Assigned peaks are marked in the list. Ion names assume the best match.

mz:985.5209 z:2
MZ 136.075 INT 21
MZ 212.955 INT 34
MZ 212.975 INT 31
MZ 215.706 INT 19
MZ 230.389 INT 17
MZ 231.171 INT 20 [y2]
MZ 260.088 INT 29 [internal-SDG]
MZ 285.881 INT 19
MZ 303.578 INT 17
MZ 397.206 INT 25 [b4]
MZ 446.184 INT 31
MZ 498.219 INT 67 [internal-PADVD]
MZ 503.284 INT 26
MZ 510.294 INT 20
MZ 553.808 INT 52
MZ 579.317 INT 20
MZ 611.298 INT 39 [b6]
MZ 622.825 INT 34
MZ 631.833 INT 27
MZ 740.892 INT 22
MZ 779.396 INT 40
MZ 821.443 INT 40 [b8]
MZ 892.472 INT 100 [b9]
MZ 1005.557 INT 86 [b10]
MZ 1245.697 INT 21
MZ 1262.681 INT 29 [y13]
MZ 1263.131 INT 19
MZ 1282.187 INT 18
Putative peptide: IPADVDPLAITSSLSSDGVL (prob. 90%)
Share of listed intensity explained: 47%
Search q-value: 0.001
Source protein: Alpha-crystallin B chain (CRYAB, P02510)
Position in protein: 124-143
Precursor neutral mass: 1969.027 Da
Peptide ends: one end was not made by the enzyme
Residues the ladder does not order: I1-D4, V5-D6, T11-G18, V19-L20

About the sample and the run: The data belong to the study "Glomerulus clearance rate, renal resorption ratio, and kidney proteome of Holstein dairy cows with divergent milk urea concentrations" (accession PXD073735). The material is from Bos taurus. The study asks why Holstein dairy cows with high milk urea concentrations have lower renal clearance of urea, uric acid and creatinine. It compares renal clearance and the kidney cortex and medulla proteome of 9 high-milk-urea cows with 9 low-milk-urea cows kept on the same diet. Peptides were generated by digestion with trypsin. Source instrument: Q Exactive HF.